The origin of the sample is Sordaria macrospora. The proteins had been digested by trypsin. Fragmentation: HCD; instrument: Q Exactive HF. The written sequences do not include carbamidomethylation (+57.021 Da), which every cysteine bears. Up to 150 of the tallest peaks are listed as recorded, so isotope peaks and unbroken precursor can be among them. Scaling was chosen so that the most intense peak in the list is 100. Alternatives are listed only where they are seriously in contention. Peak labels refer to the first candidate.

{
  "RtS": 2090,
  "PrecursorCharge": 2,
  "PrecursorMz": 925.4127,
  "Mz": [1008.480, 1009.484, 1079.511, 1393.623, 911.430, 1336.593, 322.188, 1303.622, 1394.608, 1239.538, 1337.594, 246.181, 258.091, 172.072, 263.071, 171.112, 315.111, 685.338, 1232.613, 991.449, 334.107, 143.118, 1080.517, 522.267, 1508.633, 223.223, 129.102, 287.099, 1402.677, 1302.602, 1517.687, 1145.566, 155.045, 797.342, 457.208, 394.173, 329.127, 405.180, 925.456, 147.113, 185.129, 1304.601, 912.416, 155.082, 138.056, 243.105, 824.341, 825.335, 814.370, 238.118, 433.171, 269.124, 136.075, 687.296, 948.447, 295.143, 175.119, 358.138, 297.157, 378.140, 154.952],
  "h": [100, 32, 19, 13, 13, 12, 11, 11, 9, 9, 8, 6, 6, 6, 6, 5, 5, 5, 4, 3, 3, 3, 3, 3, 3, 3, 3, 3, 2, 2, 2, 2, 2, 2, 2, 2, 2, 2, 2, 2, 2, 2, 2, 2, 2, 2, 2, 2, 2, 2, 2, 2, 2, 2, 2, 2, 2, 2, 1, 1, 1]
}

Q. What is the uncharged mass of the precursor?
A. A neutral mass of 1848.811 Da follows from (m/z − 1.00728) × 2.

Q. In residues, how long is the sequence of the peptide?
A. The peptide is 17 residues long.

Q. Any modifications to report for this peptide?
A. None.

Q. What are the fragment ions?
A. 136.075 Y immonium | 143.118 a2 | 155.082 int(GP) | 171.112 b2 | 172.072 int(NG) | 175.119 y1 | 258.091 int(PC) | 287.099 int(NGD) | 315.111 int(GPC) | 322.188 y2 | 329.127 int(PCA) | 358.138 int(ANGD) | 457.208 b5 | 522.267 y4 | 685.338 y5 | 687.296 int(PPEYAE) | 797.342 y6-NH3 | 814.370 y6 | 824.341 b9-H2O | 911.430 y7 | 991.449 y8-NH3 | 1008.480 y8 | 1009.484 y8 isotope | 1079.511 y9 | 1080.517 y9 isotope | 1239.538 y10 | 1336.593 y11 | 1337.594 y11 isotope | 1393.623 y12 | 1508.633 y13

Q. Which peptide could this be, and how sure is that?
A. VANGDGPCAPPEYAEFR - very strong, 99%

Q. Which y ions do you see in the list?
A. y1, y2, y4, y5, y6, y7, y8, y9, y10, y11, y12 and y13.

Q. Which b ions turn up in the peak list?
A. b2 and b5.

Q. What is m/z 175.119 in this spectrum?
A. The ion observed at m/z 175.119 is y1. It represents the last residue (R), charge 1+.